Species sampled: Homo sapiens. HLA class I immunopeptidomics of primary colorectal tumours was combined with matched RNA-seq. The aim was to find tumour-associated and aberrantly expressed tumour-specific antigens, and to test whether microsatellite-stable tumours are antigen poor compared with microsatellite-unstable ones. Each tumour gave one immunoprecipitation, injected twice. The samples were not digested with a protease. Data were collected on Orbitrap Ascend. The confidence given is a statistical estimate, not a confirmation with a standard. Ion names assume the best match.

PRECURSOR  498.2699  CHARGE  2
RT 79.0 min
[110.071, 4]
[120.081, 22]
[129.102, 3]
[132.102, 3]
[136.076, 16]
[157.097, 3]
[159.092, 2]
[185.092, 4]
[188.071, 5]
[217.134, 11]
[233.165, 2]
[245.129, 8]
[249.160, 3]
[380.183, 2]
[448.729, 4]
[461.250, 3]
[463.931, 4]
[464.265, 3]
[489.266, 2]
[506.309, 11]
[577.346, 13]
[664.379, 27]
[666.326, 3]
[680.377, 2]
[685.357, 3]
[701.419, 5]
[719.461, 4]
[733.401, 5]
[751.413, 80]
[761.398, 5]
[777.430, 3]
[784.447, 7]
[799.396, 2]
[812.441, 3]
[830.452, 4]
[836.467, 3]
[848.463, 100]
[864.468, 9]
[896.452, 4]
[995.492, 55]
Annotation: {"506.309": "y4", "577.346": "y5", "664.379": "y6", "751.413": "y7", "848.463": "y8", "245.129": "b2", "733.401": "y7-H2O", "830.452": "y8-H2O", "217.134": "a2", "489.266": "precursor-H2O 2+", "157.097": "internal PS-CO", "185.092": "internal PS", "120.081": "imm F"}
What it could be:
- FPSSAFLRA, probability 99%
Mass error: +1.6 ppm; Cleavages seen: 5 of 8; Measured neutral mass: 994.525 Da